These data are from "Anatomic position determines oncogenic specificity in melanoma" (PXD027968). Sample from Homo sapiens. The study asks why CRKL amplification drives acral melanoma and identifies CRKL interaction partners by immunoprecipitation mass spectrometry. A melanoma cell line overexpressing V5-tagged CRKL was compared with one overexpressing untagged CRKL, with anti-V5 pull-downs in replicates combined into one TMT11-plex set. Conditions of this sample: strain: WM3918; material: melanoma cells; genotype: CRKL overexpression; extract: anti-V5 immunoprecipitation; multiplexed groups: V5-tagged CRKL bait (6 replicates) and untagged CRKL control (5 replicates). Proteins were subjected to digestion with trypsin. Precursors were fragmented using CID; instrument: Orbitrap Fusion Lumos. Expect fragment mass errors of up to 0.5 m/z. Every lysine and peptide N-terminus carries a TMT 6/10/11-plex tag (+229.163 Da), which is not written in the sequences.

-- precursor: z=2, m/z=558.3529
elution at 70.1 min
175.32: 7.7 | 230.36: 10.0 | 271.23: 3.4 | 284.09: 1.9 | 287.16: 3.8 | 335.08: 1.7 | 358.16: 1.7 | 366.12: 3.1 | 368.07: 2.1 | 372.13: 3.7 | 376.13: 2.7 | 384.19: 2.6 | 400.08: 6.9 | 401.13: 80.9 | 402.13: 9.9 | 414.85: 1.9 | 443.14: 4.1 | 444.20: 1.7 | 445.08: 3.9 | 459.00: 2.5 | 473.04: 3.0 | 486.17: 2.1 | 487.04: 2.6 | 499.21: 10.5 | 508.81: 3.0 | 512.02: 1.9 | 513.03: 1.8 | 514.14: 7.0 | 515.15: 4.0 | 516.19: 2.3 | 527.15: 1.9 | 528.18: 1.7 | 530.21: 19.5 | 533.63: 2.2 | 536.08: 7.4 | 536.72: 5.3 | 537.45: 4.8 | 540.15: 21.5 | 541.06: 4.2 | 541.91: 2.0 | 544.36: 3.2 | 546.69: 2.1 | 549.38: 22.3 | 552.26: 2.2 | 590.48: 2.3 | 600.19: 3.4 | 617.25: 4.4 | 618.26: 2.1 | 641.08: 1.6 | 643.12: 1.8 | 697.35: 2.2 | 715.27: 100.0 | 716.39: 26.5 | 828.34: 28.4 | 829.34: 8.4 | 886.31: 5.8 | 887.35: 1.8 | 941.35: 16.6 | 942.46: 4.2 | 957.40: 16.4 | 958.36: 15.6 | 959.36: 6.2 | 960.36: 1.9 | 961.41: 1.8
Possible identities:
- GIVTDLIR | 99%
Modifications: only the fixed ones; Molecular formula: C47[13C]4H91N12[15N]O14; Error: -0.0 ppm; Intensity explained: 56%; Cleavages seen: 6 of 7; From protein: Stress-70 protein, mitochondrial (HSPA9, P38646); Neutral mass: 1114.691 Da; Termini: one end was not made by the enzyme
Fragment annotation:
401.13 y3
617.25 y5
829.34 y7
287.16 b1
400.08 b2
499.21 b3
715.27 b5
828.34 b6
941.35 b7
384.19 y3-NH3
697.35 b5-H2O
372.13 a2
549.38 p-H2O++
402.13 y3 M+1
618.26 y5 M+1
942.46 b7 M+1